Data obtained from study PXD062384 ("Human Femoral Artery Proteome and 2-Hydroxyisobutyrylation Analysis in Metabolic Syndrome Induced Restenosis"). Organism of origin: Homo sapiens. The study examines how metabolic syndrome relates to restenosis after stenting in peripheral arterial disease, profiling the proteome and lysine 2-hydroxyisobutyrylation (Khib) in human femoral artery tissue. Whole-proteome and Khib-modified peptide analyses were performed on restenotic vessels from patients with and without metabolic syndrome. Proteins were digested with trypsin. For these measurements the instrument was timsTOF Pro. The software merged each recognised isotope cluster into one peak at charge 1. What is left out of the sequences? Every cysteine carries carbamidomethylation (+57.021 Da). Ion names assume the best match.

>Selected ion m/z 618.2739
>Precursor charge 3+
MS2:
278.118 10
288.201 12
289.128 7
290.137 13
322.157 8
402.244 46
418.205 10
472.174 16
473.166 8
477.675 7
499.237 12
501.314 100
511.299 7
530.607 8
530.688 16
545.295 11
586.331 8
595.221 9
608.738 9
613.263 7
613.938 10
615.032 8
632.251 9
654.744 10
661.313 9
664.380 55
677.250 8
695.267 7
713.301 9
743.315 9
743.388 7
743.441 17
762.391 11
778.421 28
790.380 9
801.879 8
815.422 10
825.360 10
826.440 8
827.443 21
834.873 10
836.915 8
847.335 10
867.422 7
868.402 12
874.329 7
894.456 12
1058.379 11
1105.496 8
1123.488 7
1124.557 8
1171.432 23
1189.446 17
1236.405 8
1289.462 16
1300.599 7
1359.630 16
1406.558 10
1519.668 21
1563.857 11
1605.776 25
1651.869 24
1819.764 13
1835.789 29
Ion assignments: 288.201 (y2), 402.244 (y3), 501.314 (y4), 595.221 (b9(2+)), 664.380 (y5), 778.421 (y6), 825.360 (y13-NH3(2+)), 1105.496 (y9-H2O), 1123.488 (y9), 1171.432 (b9-H2O), 1189.446 (b9), 1359.630 (y11), 1519.668 (y12)
Candidates, best first:
  WFCHVDDDNYVNLR (almost certain, 99%)
Formula: C82H113N23O25S; Matched intensity: 39%; Bond coverage: 8 of 13; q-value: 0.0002; Observed mass: 1851.800 Da; Residues whose order the peaks leave open: W1-F2, H4-V5, L13-R14